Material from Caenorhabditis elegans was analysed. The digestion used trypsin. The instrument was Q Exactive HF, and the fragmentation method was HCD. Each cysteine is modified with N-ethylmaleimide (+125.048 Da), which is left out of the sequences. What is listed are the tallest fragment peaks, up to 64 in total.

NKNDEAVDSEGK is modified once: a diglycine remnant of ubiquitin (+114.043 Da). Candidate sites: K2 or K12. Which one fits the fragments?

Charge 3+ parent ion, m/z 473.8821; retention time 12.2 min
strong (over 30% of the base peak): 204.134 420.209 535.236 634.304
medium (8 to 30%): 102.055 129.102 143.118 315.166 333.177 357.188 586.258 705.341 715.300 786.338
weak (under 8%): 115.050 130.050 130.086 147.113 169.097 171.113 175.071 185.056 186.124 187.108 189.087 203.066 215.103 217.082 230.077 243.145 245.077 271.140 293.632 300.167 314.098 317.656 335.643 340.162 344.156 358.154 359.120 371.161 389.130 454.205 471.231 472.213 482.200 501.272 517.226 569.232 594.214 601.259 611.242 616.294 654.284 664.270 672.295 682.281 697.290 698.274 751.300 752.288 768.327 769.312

K2 is the site: NK[GG]NDEAVDSEGK. The observation of y2 at 204.134, y5 at 535.236 and y6 at 634.304 is consistent with K2 and inconsistent with K12.

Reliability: very high, 99%
Interpreted peaks: Imm-E = 102.055 | y1-H2O = 129.102 | y1-NH3 = 130.086 | internal AV-CO = 143.118 | y1 = 147.113 | internal AV = 171.113 | internal DS-CO = 175.071 | internal DS-H2O = 185.056 | y2-H2O = 186.124 | y2-NH3 = 187.108 | internal SE-CO = 189.087 | internal DS = 203.066 | y2 = 204.134 | internal VD = 215.103 | internal SE = 217.082 | internal ND = 230.077 | internal DE = 245.077 | b4 2+ = 293.632 | y3-H2O = 315.166 | y6 2+ = 317.656 | y3 = 333.177 | b2-NH3 = 340.162 | b2 = 357.188 | b5 2+ = 358.154 | internal NDE = 359.120 | internal DSEG = 389.130 | y4 = 420.209 | b3-NH3 = 454.205 | b3 = 471.231 | internal K[GG]ND = 472.213 | y5-H2O = 517.226 | y5 = 535.236 | b4-NH3 = 569.232 | b4 = 586.258 | internal K[GG]NDE = 601.259 | y6-H2O = 616.294 | y6 = 634.304 | b5-H2O = 697.290 | b5-NH3 = 698.274 | y7 = 705.341 | b5 = 715.300 | b6-H2O = 768.327 | b6-NH3 = 769.312 | b6 = 786.338